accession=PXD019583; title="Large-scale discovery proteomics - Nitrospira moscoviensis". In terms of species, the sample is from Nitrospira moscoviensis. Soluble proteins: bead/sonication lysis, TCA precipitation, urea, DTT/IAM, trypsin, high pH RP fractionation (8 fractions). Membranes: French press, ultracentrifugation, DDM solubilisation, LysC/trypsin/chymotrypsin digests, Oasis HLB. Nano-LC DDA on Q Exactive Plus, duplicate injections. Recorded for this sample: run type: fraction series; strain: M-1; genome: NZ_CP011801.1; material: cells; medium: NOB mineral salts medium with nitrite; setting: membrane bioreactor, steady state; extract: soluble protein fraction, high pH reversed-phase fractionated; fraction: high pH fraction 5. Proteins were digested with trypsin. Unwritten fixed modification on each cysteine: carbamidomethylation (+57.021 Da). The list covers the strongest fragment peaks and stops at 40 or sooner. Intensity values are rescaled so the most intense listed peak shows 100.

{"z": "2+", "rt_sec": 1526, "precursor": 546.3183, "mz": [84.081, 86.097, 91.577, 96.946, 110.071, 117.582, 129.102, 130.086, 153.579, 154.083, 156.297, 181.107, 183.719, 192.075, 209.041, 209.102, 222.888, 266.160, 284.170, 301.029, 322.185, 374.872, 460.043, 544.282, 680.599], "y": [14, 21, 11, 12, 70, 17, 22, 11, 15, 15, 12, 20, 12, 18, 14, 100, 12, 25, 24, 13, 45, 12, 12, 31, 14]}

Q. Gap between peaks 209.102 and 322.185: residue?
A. The peaks are 113.083 apart, matching leucine or isoleucine (L/I) with residue mass 113.084.

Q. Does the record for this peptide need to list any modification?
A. The answer is no.

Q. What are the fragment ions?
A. 84.081 (immonium K-NH3), 86.097 (immonium L/I), 110.071 (immonium H), 129.102 (y1-H2O), 130.086 (y1-NH3), 181.107 (a2), 209.102 (b2), 266.160 (y2-H2O), 284.170 (y2), 322.185 (b3), 544.282 (y4)

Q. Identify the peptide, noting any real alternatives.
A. AHLILPYHK, probability 99%

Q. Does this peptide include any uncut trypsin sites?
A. None.

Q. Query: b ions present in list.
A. b2 and b3.

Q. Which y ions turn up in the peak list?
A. y2 and y4.

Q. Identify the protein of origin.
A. Adenylosuccinate synthetase (purA, A0A0K2GHK8), residues 103 to 111.